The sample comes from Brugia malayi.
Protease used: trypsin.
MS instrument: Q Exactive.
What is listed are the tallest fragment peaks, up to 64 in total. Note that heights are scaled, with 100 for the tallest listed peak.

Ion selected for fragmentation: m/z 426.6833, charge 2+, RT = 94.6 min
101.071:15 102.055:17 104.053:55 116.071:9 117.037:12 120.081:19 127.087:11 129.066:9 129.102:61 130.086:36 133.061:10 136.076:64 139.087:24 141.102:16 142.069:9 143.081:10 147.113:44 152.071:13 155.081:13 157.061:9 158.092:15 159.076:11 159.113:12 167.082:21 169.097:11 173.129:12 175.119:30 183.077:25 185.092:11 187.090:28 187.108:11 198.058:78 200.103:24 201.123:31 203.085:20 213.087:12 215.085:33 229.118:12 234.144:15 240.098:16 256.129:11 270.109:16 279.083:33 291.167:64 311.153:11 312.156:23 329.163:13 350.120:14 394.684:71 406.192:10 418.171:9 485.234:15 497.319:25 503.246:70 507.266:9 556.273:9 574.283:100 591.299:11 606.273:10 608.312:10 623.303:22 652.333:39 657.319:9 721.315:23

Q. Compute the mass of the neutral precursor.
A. Subtract 1.00728 from the m/z and multiply the result by 2: 851.352 Da.

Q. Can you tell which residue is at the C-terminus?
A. Lysine, i.e. K.

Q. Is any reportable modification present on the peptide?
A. Yes: oxidation on M2.

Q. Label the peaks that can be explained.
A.
y1+	147.113
y2+	234.144
y3+	291.167
y4+	406.192
y5+	503.246
y6+	574.283
y7+	721.315
b2+	279.083
b3+	350.120
y1-H2O+	129.102
y1-NH3+	130.086
y5-H2O+	485.234
y6-H2O+	556.273
y7-CH4SO+	657.319
b2-CH4SO+	215.085
p-CH4SO++	394.684
p-NH3++	418.171
internal PDG	270.109
imm(M)	104.053

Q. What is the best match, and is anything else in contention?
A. MM[+15.9949]APDGSK [90%]; M[+15.9949]MAPDGSK [10%]

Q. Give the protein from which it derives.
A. 2,3-bisphosphoglycerate-independent phosphoglycerate mutase (ipgm-1, Q4VWF8), residues 449 to 456 (not unique: other genes encoding it, 1).

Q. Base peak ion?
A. m/z 574.283: y6+, the last 6 residues (APDGSK), charge 1+.